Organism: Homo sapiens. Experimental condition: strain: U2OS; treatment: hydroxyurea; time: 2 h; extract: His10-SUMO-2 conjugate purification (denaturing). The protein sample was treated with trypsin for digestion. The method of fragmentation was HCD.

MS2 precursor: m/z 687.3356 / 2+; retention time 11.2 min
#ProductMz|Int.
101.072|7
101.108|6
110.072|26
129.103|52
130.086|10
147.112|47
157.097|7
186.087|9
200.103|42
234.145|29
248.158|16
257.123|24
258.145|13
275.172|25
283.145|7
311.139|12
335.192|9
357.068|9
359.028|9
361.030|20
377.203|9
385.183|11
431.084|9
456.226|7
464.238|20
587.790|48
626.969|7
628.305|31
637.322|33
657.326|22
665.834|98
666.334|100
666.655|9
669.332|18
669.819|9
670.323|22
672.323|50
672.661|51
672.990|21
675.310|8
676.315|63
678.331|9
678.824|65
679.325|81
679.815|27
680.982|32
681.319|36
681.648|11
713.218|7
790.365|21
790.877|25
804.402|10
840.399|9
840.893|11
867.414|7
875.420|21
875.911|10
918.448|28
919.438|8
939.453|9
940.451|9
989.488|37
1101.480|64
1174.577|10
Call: [+43.0058]-GVGQANKPDETSK
Reliability: high
Modified residues: carbamylation on the N-terminus | Elemental formula: C55H92N18O23 | Precursor mass error: -1.2 ppm | Explained intensity: 41% | Cleavages seen: 11 of 12 | Source protein: Zinc finger protein 638 (ZNF638, Q14966) | Organism: Homo sapiens | Order not fixed by the main ion series: P8-D9
Fragment annotation:
101.072 → imm Q
101.108 → imm K
129.103 → y1-H2O
130.086 → y1-NH3
147.112 → y1
200.103 → b2
234.145 → y2
257.123 → b3
335.192 → y3
385.183 → b4
456.226 → b5
464.238 → y4
587.790 → y11^2
637.322 → y12^2
676.315 → y6
678.331 → prec-H2O^2
678.824 → prec-NH3^2
679.325 → prec-NH3^2 M+1
804.402 → y7
918.448 → y8
989.488 → y9
1174.577 → y11